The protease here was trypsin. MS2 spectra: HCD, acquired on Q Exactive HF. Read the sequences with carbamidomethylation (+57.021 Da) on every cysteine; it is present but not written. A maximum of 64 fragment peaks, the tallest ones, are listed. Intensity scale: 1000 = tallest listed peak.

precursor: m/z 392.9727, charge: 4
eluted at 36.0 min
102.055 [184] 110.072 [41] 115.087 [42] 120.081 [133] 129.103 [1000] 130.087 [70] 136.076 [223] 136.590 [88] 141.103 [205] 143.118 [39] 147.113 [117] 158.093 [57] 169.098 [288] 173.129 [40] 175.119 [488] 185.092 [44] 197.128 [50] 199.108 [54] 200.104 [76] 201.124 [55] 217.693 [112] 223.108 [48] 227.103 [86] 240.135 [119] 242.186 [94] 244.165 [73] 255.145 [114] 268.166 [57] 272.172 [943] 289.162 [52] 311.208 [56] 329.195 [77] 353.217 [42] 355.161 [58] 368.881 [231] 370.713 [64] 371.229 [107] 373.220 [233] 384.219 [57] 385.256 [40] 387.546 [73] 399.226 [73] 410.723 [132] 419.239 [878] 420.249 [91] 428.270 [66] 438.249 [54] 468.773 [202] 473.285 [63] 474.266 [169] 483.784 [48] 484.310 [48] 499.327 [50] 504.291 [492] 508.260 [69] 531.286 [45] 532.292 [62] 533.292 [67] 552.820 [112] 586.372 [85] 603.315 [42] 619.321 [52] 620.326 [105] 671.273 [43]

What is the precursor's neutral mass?
1567.862 Da, where the mass equals 4 times (m/z − 1.00728).

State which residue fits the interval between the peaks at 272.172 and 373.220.
For a gap of 101.048, the match is threonine (T), with residue mass 101.048.

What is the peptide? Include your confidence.
IKELKPEQETTPR (confidence 99%)

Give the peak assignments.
{"y2": 272.172, "y1": 175.119, "y3": 373.220, "imm. E": 102.055, "y4": 474.266, "y2-NH3": 255.145, "b3": 371.229, "b2": 242.186, "y2++": 136.590, "PEQ internal": 355.161, "y1-NH3": 158.093, "KELK internal": 499.327, "b4": 484.310, "b8++": 483.784, "b3-H2O": 353.217, "y5": 603.315}

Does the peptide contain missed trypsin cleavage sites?
Yes, 1; the enzyme did not cut after K2.